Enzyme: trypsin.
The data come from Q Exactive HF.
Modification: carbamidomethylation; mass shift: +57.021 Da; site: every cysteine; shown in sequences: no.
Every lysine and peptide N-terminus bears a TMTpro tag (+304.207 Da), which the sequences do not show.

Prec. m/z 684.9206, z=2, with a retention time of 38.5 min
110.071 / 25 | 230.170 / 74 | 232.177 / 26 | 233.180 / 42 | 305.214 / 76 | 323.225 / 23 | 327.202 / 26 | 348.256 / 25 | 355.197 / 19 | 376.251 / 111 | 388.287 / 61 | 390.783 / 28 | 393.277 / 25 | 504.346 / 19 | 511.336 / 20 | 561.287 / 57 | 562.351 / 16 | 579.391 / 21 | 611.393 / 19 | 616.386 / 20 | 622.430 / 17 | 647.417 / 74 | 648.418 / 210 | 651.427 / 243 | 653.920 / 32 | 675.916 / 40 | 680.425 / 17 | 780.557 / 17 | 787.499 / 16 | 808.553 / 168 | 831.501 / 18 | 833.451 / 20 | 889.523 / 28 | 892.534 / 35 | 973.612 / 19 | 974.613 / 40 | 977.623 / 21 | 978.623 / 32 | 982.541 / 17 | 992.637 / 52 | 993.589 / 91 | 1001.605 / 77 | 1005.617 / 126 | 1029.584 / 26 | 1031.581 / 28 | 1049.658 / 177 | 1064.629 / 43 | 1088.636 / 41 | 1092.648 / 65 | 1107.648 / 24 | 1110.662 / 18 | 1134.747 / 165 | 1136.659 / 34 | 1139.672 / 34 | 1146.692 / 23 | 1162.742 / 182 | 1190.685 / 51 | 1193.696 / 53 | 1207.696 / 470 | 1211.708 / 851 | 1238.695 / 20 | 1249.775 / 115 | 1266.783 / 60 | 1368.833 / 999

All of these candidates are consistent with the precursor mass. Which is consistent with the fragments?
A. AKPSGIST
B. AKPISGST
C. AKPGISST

Answer: A
Looking at matched b and y ions, we get 8 for A, 6 for B and 6 for C.

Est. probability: 99%
Peak assignments:
y6: 561.287
y7: 993.589
b1: 376.251
b2: 808.553
b4: 992.637
b5: 1049.658
b6: 1162.742
b7: 1249.775
b7-H2O²⁺: 616.386
a1: 348.256
a2: 780.557
a6: 1134.747
p-H2O²⁺: 675.916
p: 1368.833
whole tag: 305.214